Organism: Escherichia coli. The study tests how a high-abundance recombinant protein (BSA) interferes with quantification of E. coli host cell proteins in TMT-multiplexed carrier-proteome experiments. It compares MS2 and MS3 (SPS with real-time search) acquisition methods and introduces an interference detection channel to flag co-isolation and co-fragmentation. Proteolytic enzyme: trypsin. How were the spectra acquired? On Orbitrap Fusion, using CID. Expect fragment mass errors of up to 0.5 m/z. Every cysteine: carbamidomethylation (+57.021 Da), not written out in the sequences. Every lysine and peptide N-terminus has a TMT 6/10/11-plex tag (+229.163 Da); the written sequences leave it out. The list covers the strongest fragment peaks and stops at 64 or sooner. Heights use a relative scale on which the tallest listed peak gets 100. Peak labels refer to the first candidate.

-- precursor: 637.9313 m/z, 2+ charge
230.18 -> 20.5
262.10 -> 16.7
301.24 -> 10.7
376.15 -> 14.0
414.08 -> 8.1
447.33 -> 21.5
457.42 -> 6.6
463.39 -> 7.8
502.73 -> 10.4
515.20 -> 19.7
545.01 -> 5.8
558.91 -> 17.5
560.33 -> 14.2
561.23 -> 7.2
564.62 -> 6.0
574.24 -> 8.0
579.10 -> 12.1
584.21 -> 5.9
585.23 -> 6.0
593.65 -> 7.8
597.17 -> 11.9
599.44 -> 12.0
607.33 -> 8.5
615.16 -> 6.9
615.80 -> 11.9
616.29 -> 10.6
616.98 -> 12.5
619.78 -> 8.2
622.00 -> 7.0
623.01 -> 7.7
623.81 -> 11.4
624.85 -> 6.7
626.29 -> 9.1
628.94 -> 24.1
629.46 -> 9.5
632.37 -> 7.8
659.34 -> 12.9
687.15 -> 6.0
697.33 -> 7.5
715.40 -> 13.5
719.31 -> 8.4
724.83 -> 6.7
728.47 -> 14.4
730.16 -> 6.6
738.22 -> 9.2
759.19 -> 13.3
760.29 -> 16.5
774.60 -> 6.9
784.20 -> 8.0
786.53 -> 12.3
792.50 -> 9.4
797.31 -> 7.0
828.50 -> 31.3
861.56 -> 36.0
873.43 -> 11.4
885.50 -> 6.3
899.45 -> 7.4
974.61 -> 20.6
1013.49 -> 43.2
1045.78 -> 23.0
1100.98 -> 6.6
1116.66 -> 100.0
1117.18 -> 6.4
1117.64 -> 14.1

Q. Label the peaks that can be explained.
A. 861.56 -> y6, 828.50 -> b6, 628.94 -> precursor-H2O++, 447.33 -> y2, 974.61 -> y7, 515.20 -> b3, 760.29 -> y5, 560.33 -> y3, 376.15 -> y1, 715.40 -> b5, 659.34 -> y4, 301.24 -> b1, 616.29 -> b4, 414.08 -> b2, 697.33 -> b5-H2O, 899.45 -> b7

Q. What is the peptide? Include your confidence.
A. AITTVLAK - 0.99

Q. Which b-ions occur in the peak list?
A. b1, b2, b3, b4, b5, b6 and b7.

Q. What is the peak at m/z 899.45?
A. m/z 899.45 is due to b7, that is, the first 7 residues (AITTVLA), charge 1+.

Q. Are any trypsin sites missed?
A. Missed cleavages: none.